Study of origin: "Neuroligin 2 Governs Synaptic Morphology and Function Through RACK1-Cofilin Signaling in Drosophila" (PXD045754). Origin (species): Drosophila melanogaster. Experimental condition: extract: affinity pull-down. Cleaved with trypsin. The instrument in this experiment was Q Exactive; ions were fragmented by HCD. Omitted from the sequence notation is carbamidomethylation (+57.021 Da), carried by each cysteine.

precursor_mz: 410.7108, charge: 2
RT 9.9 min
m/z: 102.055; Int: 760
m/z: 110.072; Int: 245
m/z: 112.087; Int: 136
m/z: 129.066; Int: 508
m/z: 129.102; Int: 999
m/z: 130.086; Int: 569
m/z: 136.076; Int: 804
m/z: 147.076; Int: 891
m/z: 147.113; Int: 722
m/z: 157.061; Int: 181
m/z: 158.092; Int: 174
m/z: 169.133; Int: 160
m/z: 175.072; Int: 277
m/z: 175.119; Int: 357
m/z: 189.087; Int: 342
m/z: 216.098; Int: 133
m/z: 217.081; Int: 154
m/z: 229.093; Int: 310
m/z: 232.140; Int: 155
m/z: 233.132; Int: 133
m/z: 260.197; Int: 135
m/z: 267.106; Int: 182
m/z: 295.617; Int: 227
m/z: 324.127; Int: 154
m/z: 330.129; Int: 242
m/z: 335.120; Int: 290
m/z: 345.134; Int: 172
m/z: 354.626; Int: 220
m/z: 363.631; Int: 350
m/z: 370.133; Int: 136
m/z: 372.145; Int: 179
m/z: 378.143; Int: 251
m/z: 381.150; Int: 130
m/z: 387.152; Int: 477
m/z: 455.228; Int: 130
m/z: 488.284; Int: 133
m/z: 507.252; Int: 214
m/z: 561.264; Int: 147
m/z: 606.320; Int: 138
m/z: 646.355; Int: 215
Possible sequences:
  SSGTNNIK (confidence 99%)
Chemical formula: C32H57N11O14
Mass error: -1.9 ppm
Backbone bonds with an ion: 4 of 7
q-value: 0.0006
Protein: GH21475p (Spn77Bc, Q9VPH9)
Taxon: Drosophila melanogaster
Neutral mass: 819.407 Da
Peak labels:
- 147.113: y1 +K
- 260.197: y2 +I
- 488.284: y4 +NN
- 646.355: y6 +GT
- 175.072: b2 +SS
- 129.102: y1-H2O
- 130.086: y1-NH3
- 157.061: b2-H2O
- 147.076: a2